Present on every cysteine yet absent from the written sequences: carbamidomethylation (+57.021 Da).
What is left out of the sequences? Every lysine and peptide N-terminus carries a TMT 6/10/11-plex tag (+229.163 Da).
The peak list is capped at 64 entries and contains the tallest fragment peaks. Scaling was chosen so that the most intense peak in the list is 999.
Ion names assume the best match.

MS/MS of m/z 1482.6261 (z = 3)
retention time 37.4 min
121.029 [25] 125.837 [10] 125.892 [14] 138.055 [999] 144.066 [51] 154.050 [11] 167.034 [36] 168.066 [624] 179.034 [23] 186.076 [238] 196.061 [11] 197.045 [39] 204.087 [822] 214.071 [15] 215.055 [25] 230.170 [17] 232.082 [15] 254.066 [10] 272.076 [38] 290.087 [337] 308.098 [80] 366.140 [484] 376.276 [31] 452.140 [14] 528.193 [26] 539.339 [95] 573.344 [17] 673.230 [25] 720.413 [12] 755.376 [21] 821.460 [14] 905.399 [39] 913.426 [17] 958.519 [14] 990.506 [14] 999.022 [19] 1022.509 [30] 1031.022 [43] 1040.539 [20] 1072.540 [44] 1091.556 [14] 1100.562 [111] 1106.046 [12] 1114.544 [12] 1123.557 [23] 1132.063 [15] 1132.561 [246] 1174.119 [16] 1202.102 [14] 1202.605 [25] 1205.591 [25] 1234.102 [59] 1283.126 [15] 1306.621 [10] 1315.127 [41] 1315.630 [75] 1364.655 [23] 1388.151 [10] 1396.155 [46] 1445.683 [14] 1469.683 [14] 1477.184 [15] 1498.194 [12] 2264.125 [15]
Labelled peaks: HexNAc fragment (138.055), HexNAc (204.087), HexNAc-2H2O (168.066), HexHexNAc (366.140), NeuGc-H2O (290.087), Y1++ (1132.561), HexNAc-H2O (186.076), y2+ (539.339), NeuGc (308.098), Y3++ isotope (1315.630), Y2++ (1234.102), HexNAc fragment (144.066), Y4++ (1396.155), Y0++ (1031.022), Y3++ (1315.127), y1+ (376.276), Hex2HexNAc (528.193), Y1+Fuc++ (1205.591), Y1+++ (755.376), cleaved tag (230.170), b3+ (573.344), Y5++ (1477.184), Y1+ (2264.125), b6+ (958.519), b5+ (821.460), b4+ (720.413)
Ranking:
1. LTEFTHN(+2382.82)STM(+15.99)DYK picked at isotope +2, highly likely
Modified residues: an N-glycan of composition HexNAc4Hex5Fuc1NeuGc2 on N7 and oxidation on M10
Molecular formula: C175[13C]8H289N25[15N]2O96S
Monoisotopic mass: 4442.8492 Da
Explained intensity: 84%
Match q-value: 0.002

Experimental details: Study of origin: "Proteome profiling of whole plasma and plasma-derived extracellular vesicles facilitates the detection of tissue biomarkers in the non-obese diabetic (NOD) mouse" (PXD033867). Source organism: Mus musculus. Sample details: strain: NOD; fraction: HiRIEF fraction 01. The digestion used trypsin. How were the spectra acquired? On Q Exactive HF, using HCD.